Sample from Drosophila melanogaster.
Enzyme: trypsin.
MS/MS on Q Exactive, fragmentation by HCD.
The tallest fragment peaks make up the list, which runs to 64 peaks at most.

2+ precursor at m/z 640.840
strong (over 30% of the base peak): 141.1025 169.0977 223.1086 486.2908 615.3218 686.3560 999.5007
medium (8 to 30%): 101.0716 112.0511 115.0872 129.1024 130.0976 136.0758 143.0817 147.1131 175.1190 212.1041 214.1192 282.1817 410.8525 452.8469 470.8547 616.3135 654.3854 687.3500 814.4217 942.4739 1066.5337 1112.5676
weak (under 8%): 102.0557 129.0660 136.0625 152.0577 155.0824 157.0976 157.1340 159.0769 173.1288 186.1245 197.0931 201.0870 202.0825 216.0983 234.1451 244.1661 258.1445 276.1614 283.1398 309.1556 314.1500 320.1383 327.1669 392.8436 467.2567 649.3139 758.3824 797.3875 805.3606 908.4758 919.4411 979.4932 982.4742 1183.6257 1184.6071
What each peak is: imm(Q) = 101.0716, a2 = 141.1025, internal AS = 159.0769, b2 = 169.0977, y1 = 175.1190, internal ASG = 216.0983, b3 = 282.1817, internal APAS = 327.1669, b5 = 467.2567, y6 = 615.3218, y7 = 686.3560, y8-NH3 = 797.3875, y8 = 814.4217, y9 = 942.4739, y10-NH3 = 982.4742, y10 = 999.5007, y11 = 1112.5676, y12 = 1183.6257
Candidate sequences:
1) PAIGQQAPASGQR (99%)
PTMs: none; Chemical formula: C53H89N19O18; Monoisotopic mass: 1279.6633 Da; Intensity explained: 46%; Source protein: CP60 (Map60, Q24147); Protein positions: 210-222; Organism: Drosophila melanogaster; Observed mass: 1279.665 Da; Stretches of unproven order: P8-Q12